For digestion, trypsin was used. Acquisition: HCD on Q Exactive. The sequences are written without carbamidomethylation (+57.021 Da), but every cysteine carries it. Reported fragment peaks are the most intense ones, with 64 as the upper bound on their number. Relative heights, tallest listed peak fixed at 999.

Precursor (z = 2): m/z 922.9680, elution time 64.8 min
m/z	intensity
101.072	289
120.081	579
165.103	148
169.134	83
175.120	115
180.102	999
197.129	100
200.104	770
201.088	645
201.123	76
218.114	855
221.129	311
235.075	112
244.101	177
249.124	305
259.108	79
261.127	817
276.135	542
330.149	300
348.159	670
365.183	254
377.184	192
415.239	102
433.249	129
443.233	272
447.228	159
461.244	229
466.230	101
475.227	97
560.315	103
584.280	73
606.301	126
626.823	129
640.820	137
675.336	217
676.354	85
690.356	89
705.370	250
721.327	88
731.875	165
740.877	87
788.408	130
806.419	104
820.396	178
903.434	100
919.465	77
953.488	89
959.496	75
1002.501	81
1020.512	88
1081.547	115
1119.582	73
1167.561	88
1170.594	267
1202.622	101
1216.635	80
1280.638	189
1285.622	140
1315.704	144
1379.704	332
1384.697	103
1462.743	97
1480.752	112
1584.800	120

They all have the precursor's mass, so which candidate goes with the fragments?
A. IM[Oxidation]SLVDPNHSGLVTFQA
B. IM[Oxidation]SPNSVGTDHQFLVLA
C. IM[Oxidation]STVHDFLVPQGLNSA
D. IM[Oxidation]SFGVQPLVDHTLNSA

A, i.e. IM[Oxidation]SLVDPNHSGLVTFQA. Matching the b and y ions to the spectrum gives 20 for A, 4 for B, 5 for C and 3 for D.

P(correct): 99%
Assignments:
| m/z | ion |
|---|---|
| 218.114 | y2 |
| 365.183 | y3 |
| 466.230 | y4 |
| 959.496 | y9 |
| 1170.594 | y11 |
| 1285.622 | y12 |
| 1384.697 | y13 |
| 1584.800 | y15 |
| 261.127 | b2 |
| 348.159 | b3 |
| 461.244 | b4 |
| 560.315 | b5 |
| 675.336 | b6 |
| 584.280 | b11^2 |
| 1280.638 | b12 |
| 640.820 | b12^2 |
| 1379.704 | b13 |
| 690.356 | b13^2 |
| 1480.752 | b14 |
| 740.877 | b14^2 |
| 200.104 | y2-H2O |
| 201.088 | y2-NH3 |
| 197.129 | b2-CH4SO |
| 330.149 | b3-H2O |
| 443.233 | b4-H2O |
| 1216.635 | b12-CH4SO |
| 1315.704 | b13-CH4SO |
| 1462.743 | b14-H2O |
| 731.875 | b14-H2O^2 |
| 433.249 | a4 |
| 201.123 | internal SL |
| 221.129 | internal TF-CO |
| 235.075 | internal M[Oxidation]S |
| 249.124 | internal TF |
| 276.135 | internal FQ |
| 377.184 | internal TFQ |
| 447.228 | internal M[Oxidation]SLV |
| 606.301 | internal PNHSGL |
| 101.072 | imm. Q |
| 120.081 | imm. F |